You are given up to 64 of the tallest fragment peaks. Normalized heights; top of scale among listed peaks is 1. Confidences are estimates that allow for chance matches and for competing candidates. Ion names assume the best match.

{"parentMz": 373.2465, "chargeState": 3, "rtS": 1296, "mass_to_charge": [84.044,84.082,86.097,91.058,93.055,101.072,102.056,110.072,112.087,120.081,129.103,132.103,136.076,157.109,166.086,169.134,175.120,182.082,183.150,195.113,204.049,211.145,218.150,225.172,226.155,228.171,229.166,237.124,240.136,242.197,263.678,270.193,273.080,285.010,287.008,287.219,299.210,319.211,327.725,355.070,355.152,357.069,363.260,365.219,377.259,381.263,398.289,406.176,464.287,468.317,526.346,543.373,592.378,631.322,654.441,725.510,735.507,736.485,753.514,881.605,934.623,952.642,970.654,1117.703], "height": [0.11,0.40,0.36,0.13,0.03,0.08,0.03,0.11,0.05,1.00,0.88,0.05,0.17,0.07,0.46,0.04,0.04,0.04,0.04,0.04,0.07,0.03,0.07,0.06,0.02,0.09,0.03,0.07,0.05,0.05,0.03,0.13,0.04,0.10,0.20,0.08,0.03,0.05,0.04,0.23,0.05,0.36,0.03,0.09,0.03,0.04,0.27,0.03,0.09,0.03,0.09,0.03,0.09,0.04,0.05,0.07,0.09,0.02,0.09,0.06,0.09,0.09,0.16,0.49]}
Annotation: 166.086: y1, 237.124: y2, 365.219: y3, 464.287: y4, 592.378: y5, 270.193: b2, 398.289: b3, 526.346: b4, 263.678: b4(2+), 654.441: b5, 327.725: b5(2+), 753.514: b6, 377.259: b6(2+), 881.605: b7, 952.642: b8, 381.263: b3-NH3, 319.211: b5-NH3(2+), 735.507: b6-H2O, 736.485: b6-NH3, 468.317: b8-NH3(2+), 242.197: a2, 228.171: KV internal, 299.210: VKA internal, 84.044: Q-NH3 immonium, 84.082: K-NH3 immonium, 86.097: L/I immonium, 101.072: Q immonium, 112.087: R-NH3 immonium, 120.081: F immonium
Match: RLKQKVKAF, 99%
Modified residues: none | Error: +4.0 ppm | Explained intensity: 51% | Bond coverage: 7 of 8 | Residues the ladder does not order: R1-L2

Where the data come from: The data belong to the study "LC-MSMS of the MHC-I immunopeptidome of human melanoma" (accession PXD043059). The sample originates from Homo sapiens. The sample: extract: MHC class I immunoprecipitated peptides. Enzyme: none (no digestion step). Instrument: orbitrap.